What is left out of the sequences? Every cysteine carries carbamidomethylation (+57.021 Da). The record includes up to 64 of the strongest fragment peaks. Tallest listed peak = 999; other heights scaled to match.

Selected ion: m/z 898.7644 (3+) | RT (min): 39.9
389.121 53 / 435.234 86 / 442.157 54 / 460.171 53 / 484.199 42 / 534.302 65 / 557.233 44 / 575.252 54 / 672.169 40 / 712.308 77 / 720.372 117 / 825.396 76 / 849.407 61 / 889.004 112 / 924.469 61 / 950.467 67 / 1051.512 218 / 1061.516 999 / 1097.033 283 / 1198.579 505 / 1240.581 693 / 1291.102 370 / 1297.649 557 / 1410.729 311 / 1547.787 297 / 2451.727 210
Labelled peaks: y3 435.234; b5-H2O 484.199; y4 534.302; int(PGETW(kyn)) 575.252; int(PGETW(kyn)H) 712.308; y6 720.372; y7 849.407; y8 950.467; y9 1051.512; y18++ 1061.516; y19++ 1097.033; y10 1198.579; y22++ 1240.581; y23++ 1291.102; y11 1297.649; y12 1410.729; y13 1547.787
Likeliest peptide: ITGDDAPGETW(kyn)HIVFTTEGEVPYR
Chance of being right: 85%
Calculated mass: 2693.2609 Da | Precursor error: +3.9 ppm | Measured neutral mass: 2693.271 Da

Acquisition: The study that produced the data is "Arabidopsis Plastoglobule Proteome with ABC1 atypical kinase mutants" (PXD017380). Species of origin: Arabidopsis thaliana. Recorded for this sample: strain: Col-0; time: 2.5 weeks growth; medium: soil, 16 hour photoperiod. The digestion used trypsin. The spectra were recorded on Q Exactive.